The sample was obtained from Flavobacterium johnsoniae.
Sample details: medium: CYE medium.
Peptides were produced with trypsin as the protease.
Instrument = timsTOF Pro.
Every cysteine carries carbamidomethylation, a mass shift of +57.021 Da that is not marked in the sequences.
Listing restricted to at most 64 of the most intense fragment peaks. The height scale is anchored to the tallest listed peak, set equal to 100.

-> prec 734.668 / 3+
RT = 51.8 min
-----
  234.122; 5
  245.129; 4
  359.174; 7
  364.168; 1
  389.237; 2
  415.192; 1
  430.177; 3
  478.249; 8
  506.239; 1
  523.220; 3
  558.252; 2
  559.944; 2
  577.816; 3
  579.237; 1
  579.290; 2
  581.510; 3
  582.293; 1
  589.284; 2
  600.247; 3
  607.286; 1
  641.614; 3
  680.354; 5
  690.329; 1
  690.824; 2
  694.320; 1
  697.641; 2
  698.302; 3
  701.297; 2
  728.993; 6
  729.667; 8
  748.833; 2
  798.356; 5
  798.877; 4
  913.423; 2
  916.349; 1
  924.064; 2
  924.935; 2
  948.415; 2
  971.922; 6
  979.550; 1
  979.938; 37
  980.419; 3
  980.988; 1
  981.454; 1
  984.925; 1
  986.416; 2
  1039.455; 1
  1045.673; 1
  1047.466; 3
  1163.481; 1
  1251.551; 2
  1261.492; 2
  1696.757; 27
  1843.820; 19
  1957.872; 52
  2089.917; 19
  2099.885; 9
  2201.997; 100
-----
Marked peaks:
b2	245.129
b3	359.174
y3	389.237
a4	478.249
b4	506.239
b5-H2O	589.284
b5	607.286
y5	680.354
y11++	690.329
precursor-NH3+++	728.993
y13++	798.356
y15-H2O++	913.423
y8	1039.455
y10	1251.551
y14	1696.757
y15	1843.820
y16	1957.872
precursor	2201.997
Peptide: IMNFTTDKPDEDDYQIEK [very high]
Modified residues: none | Elemental formula: C95H144N22O36S | Calculated monoisotopic mass: 2200.9834 Da | Cleavages seen: 9 of 17 | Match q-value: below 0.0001 | Residues whose order the peaks leave open: I1-M2, T6-D7, P9-D10, E11-D13, Y14-Q15, I16-K18